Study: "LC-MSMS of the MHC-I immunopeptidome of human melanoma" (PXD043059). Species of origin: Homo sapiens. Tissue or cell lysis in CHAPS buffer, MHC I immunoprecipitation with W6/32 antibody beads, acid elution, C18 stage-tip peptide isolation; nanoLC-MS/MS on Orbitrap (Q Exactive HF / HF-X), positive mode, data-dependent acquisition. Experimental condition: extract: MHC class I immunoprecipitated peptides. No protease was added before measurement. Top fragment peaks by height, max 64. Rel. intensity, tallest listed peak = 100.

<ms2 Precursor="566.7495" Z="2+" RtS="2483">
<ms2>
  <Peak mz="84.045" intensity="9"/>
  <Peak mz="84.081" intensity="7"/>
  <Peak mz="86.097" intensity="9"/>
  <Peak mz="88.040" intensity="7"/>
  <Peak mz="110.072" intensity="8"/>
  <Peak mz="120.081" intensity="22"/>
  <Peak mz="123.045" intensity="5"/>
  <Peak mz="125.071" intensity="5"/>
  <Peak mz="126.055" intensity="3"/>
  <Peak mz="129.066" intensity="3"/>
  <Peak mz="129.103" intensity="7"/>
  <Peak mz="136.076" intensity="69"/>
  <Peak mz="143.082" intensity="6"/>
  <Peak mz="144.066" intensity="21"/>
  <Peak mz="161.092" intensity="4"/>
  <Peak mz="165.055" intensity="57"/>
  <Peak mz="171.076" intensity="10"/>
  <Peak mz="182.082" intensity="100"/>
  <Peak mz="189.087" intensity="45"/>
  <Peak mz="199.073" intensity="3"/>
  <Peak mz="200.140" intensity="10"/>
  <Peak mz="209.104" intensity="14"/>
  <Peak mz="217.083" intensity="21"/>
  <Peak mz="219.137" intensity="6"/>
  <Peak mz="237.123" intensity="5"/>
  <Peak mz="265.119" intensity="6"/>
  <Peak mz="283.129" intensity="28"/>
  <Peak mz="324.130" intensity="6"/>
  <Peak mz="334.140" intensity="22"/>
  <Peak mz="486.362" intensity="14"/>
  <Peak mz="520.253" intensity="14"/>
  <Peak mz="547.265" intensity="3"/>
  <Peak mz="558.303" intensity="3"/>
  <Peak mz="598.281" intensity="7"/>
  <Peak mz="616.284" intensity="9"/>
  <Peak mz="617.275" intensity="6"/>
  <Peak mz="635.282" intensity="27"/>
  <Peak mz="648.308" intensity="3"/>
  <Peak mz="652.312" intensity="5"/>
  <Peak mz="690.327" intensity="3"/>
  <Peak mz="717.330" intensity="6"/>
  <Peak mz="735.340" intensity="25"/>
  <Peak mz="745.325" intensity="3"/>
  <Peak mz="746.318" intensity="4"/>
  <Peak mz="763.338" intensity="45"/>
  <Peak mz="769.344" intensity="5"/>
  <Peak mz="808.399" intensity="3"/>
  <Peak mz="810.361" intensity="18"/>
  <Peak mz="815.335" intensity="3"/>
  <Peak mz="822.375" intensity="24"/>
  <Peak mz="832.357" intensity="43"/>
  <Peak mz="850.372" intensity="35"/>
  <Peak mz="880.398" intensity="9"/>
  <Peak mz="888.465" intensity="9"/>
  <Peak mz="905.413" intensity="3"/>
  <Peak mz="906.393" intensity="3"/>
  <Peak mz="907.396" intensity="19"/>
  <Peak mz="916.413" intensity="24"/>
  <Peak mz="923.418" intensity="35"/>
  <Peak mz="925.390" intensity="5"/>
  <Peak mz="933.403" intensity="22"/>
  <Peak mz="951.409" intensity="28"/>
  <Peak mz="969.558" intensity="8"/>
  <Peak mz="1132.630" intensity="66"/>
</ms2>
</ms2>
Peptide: DTFRDQSTY (0.99)
Mods: none
Chemical formula: C48H69N13O19
Monoisotopic mass: 1131.4833 Da
Precursor mass error: +1.0 ppm
Intensity explained: 56%
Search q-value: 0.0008
Taxon: Homo sapiens
Neutral mass: 1131.484 Da
Order not fixed by the main ion series: D1-T2
Peak labels:
- 84.05: imm Q-NH3
- 88.04: a1
- 120.08: imm F
- 136.08: imm Y
- 182.08: y1
- 189.09: a2
- 199.07: b2-H2O
- 217.08: b2
- 265.12: y2-H2O
- 283.13: y2
- 520.25: b4
- 547.27: int. FRDQ
- 617.28: b5-H2O
- 635.28: b5
- 735.34: a6
- 745.33: b6-H2O
- 746.32: b6-NH3
- 763.34: b6
- 769.34: y6
- 822.38: a7
- 832.36: b7-H2O
- 850.37: b7
- 916.41: y7
- 933.40: b8-H2O